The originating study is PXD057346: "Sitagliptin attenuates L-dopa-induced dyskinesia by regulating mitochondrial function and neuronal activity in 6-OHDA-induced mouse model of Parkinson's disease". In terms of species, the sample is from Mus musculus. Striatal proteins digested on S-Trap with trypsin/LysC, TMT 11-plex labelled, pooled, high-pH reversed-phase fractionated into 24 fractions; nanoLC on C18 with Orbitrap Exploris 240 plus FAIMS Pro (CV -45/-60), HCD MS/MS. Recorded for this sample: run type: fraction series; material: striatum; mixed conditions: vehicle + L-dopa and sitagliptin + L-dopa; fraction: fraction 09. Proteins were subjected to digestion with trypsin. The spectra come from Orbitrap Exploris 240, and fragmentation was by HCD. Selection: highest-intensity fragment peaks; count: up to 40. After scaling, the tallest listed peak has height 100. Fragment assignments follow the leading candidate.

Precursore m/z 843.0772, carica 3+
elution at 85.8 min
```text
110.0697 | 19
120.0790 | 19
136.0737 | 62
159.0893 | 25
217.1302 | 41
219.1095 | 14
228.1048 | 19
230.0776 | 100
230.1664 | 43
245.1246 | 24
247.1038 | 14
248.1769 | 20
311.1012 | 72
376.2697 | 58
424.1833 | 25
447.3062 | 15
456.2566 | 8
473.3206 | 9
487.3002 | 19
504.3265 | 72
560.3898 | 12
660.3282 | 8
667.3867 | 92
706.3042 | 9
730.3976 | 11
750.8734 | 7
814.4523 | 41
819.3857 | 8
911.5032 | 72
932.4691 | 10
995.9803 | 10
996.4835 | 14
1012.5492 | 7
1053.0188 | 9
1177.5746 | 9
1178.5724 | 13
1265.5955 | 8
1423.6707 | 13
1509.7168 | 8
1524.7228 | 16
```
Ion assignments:
y1+ 376.27
y2+ 504.33
y3+ 667.39
y4+ 814.45
y5+ 911.50
y5++ 456.26
y6+ 1012.55
y14++ 995.98
b2+ 311.10
b3+ 424.18
y2-NH3+ 487.30
b2-CH4SO+ 247.10
b10-CH4SO+ 1178.57
b11-CH4SO+ 1265.60
int(PF-CO) 217.13
int(PF) 245.12
immonium F 120.08
immonium Y 136.07
immonium W 159.09
tag ion 230.17
y14++ isotope 996.48
Top candidate: YM[Oxidation]LLYGDRVDSWTPFYQK[TMT6plex] [99%]
Molecular formula: C116[13C]4H172N25[15N]O32S
Theoretical neutral mass: 2526.2456 Da
Cleavages seen: 9 of 17
Protein: Contactin-associated protein 1 (Cntnap1, O54991)
Position in protein: 101-118
Organism: Mus musculus
Measured neutral mass: 2526.210 Da